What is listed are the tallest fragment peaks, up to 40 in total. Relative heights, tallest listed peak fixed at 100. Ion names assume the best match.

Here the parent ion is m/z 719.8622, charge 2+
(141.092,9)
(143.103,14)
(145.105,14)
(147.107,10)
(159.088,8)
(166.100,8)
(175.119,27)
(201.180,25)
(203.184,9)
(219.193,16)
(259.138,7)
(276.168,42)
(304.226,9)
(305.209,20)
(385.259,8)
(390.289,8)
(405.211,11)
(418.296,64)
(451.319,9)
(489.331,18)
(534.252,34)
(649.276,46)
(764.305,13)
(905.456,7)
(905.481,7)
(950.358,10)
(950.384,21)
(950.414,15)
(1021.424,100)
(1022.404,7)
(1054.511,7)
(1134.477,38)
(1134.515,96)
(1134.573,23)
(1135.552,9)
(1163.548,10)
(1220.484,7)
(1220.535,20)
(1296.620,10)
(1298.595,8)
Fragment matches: 175.12: y1, 276.17: y2, 405.21: y3, 534.25: y4, 649.28: y5, 764.31: y6, 950.38: y7, 1021.42: y8, 418.30: b1, 489.33: b2, 905.46: b5, 1163.55: b7, 259.14: y2-NH3, 1135.55: a7
Peptide call: [+304.2054]-IAWDDEETR (0.99)
Mass error: +3.9 ppm; Share of listed intensity explained: 50%; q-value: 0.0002; From protein: Propionyl-CoA carboxylase alpha chain, mitochondrial (PCCA, A0ABI7WMW2)

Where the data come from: The sample comes from Felis catus. Experimental condition: time: 7 days post-infection. The proteins were cleaved with trypsin. Spectrometer: TripleTOF 5600.